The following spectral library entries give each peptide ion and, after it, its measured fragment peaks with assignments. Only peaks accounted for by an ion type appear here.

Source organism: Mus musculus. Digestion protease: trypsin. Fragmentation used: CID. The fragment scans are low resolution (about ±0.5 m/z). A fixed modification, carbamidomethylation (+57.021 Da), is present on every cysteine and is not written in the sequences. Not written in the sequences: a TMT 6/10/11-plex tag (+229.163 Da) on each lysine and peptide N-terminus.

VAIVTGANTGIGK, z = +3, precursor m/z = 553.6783
```text
- 547.73 | 100 <precursor-H2O+++>,
- 613.82 | 77 <b11++>,
- 433.26 | 41 <y2>,
- 528.84 | 21 <b9++>,
- 642.45 | 13 <b12++>,
- 603.35 | 9 <y4>,
- 376.36 | 8 <y1>,
- 546.31 | 7 <y3>,
- 612.38 | 4 <b4>,
- 519.89 | 4 <b9-H2O++>,
- 434.35 | 3 <y2 iso1>,
- 421.32 | 2 <b7++>,
- 513.28 | 1 <b3>
```
Assignment confidence: 0.99

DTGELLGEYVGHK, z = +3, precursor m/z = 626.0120
```text
- 570.21 | 100 <y3>,
- 619.97 | 84 <precursor-H2O+++>,
- 376.21 | 53 <y1>,
- 1044.19 | 47 <b8>,
- 750.87 | 36 <b12++>,
- 513.27 | 34 <y2>,
- 285.79 | 34 <y3++>,
- 745.15 | 32 <b5>,
- 858.13 | 26 <b6>,
- 669.19 | 25 <y4>,
- 257.16 | 21 <y2++>,
- 416.71 | 19 <y5++>,
- 571.38 | 18 <y3 iso1>,
- 604.40 | 17 <b9++>,
- 522.64 | 16 <b8++>,
- 1207.32 | 14 <b9>,
- 458.09 | 14 <b7++>,
- 429.60 | 14 <b6++>,
- 509.37 | 13 <y7++>
```
Assignment confidence: 0.99

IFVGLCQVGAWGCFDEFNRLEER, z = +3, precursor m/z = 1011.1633
```text
- 1345.54 | 100 <y22++>,
- 546.88 | 88 <y8++>,
- 1364.97 | 77 <b21++>,
- 1222.37 | 47 <y20++>,
- 1429.51 | 44 <b22++>,
- 759.31 | 22 <b5 or b12++>,
- 1271.75 | 17 <y21++>,
- 490.33 | 13 <b2>,
- 1146.46 | 12 <b8>,
- 343.21 | 12 <b1>,
- 1274.47 | 12 <b10>,
- 482.31 | 12 <y7++>,
- 1137.21 | 11 <y18++>,
- 943.49 | 11 <y15++>,
- 1939.56 | 11 <b15>,
- 1047.48 | 11 <b7>,
- 1005.32 | 10 <precursor-H2O+++>,
- 1275.43 | 10 <b10 iso1>,
- 646.33 | 10 <b4>,
- 589.17 | 10 <b3>,
- 304.14 | 9 <y2>,
- 1300.08 | 9 <b20++>,
- 1554.52 | 7 <y12-NH3>,
- 1092.23 | 7 <y8>,
- 786.77 | 7 <y12++>,
- 1057.19 | 6 <y17++>,
- 1147.41 | 6 <b8 iso1>
```
Assignment confidence: 0.99

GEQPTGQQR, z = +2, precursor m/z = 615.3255
```text
- 606.53 | 100 <precursor-H2O++>,
- 544.24 | 65 <b3>,
- 416.27 | 48 <b2>,
- 814.32 | 36 <y7>,
- 686.20 | 32 <y6>,
- 1055.47 | 20 <b8>,
- 742.27 | 19 <b5>,
- 927.31 | 17 <b7>,
- 388.28 | 13 <a2>,
- 799.24 | 12 <b6>,
- 516.23 | 10 <a3>,
- 797.21 | 10 <y7-NH3>,
- 796.28 | 6 <y7-H2O>,
- 687.17 | 5 <y6 iso1>,
- 943.33 | 5 <y8>,
- 669.21 | 5 <y6-NH3>,
- 571.25 | 5 <y5-H2O>
```
Assignment confidence: 0.99